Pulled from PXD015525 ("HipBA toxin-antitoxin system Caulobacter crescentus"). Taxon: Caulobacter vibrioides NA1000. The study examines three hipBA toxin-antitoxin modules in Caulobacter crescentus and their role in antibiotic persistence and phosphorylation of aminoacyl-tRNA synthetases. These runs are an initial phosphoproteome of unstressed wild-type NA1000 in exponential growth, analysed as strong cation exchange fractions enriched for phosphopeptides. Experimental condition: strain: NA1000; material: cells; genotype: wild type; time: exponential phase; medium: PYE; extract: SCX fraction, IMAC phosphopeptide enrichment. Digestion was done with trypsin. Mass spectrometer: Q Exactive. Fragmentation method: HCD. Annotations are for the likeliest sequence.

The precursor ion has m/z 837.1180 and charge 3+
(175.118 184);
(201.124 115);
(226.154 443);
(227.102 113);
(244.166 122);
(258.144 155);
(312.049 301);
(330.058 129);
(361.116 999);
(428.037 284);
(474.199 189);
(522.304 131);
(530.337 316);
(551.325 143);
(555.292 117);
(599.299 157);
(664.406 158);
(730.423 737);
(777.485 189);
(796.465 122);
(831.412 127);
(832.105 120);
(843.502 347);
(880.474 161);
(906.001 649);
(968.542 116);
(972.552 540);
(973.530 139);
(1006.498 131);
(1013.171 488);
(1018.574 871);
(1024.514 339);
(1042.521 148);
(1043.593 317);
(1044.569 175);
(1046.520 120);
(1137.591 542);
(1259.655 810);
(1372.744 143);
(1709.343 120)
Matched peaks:
int IS: 201.124
int PK: 226.154
int PE: 227.102
y2-NH3: 258.144
b3: 361.116
b4: 474.199
y9^2: 522.304
y4: 530.337
int PKPEVL: 664.406
y6: 730.423
y7: 843.502
y16^2: 906.001
y8: 972.552
b9-H2O: 1006.498
y18^2: 1018.574
b9: 1024.514
y9: 1043.593
b10: 1137.591
y11: 1259.655
y12: 1372.744
Possible identities:
  MNDLPKPEVLISEAEIAERVQK [99%]
Chemical formula: C109H185N29O36S
Error: +2.5 ppm
Explained intensity: 70%
Protein match: Hypoxanthine-guanine phosphoribosyltransferase (CCNA_02297, A0A0H3CA25)
Position in protein: 18-39
Protein's organism: Caulobacter vibrioides
Observed mass: 2508.332 Da